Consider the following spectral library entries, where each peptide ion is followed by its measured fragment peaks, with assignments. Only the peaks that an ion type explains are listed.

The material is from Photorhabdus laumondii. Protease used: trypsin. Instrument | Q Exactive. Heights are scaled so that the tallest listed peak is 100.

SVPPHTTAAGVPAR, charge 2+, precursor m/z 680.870
110.072 6 imm(H)
129.103 6 GV-CO internal
157.097 2 GV internal
159.113 5 a2+
175.120 3 y1+
187.108 2 b2+
235.121 2 PH internal
284.162 1 b3+
326.181 1 y3-NH3+
332.172 1 PPH internal
343.209 2 y3+
481.762 7 y10-H2O++
490.767 14 y10++
530.289 3 y11-H2O++
539.295 8 y11++
570.335 1 y6+
578.817 6 y12-H2O++
587.820 100 y12++
641.374 1 y7+
742.419 5 y8+
843.475 5 y9+
844.468 2 y9+ 13C
980.530 3 y10+
1077.581 8 y11+
1174.631 3 y12+
How sure: near certain

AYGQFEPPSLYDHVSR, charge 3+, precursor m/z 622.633
136.076 50 imm(Y)
172.108 2 y3-H2O++
175.119 5 y1+
185.092 2 PS internal
186.088 19 GQ internal
207.113 47 a2+
235.108 19 b2+
249.124 5 FE-CO internal
262.151 4 y2+
277.119 8 FE internal
282.145 2 PPS internal
292.129 4 b3+
333.156 6 GQF internal
349.152 5 YGQ internal
361.220 3 y3+
395.229 4 PPSL internal
420.188 3 b4+
488.746 2 y8++
498.279 15 y4+
537.273 22 y9++
576.795 4 y10-H2O++
577.294 4 y10-H2O++ 13C
585.800 100 y10++
641.316 10 y11-H2O++
673.321 4 PPSLYD internal
776.369 12 y6+
889.454 4 y7+
976.485 9 y8+
1073.539 20 y9+
1170.592 23 y10+
How sure: near certain

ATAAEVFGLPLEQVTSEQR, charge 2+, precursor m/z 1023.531
155.082 1 b2-H2O+
173.092 1 b2+
175.119 2 y1+
201.087 2 AE internal
226.119 6 b3-H2O+
244.129 3 b3+
272.125 4 AAE internal
287.172 1 a4+
300.156 3 AEV internal
303.178 4 y2+
315.167 4 b4+
371.193 4 LEQ internal
373.173 3 TAAE internal
416.214 1 a5+
426.198 4 b5-H2O+
432.219 1 y3+
444.208 10 b5+
515.283 3 a6+
519.253 4 y4+
525.268 7 b6-H2O+
543.279 8 b6+
593.807 3 y10++
620.301 7 y5+
672.336 3 b7-H2O+
690.344 3 b7+
719.369 4 y6+
729.357 4 b8-H2O+
747.367 5 b8+
832.462 1 a9+
842.442 5 b9-H2O+
847.428 5 y7+
860.452 4 b9+
976.469 4 y8+
1089.550 2 y9+
1168.600 2 y10-H2O+
1169.583 2 y10-NH3+
1186.608 100 y10+
1299.692 8 y11+
1356.715 35 y12+
1503.783 34 y13+
1602.852 9 y14+
1731.893 3 y15+
How sure: near certain

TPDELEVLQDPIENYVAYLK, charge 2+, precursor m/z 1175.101
171.113 8 a2+
199.108 8 b2+
213.087 13 PD internal
243.134 7 EL internal
245.077 6 DE internal
260.197 15 y2+
296.124 6 b3-H2O+
314.135 18 b3+
340.188 5 PIE internal
342.130 35 PDE internal
358.160 5 DEL internal
415.183 9 a4+
423.260 20 y3+
425.167 10 b4-H2O+
443.178 52 b4+
454.231 8 LQDP internal
455.214 33 PDEL internal
487.204 6 DELE internal
494.298 34 y4+
528.268 19 a5+
538.252 22 b5-H2O+
556.262 42 b5+
584.257 32 PDELE internal
593.367 15 y5+
617.294 8 PIENY internal
657.309 11 a6+
667.293 31 b6-H2O+
683.326 25 PDELEV internal
685.305 87 b6+
716.363 7 PIENYV internal
756.380 18 a7+
766.362 24 b7-H2O+
784.373 71 b7+
870.473 20 y7+
897.457 24 b8+
999.516 14 y8+
1025.517 13 b9+
1140.544 22 b10+
1209.654 100 y10+
1307.650 6 y11-NH3+
1324.681 55 y11+
1434.733 5 y12-H2O+
1435.716 22 y12-NH3+
1452.740 42 y12+
1565.825 62 y13+
1664.897 27 y14+
1793.935 18 y15+
1907.029 6 y16+
How sure: near certain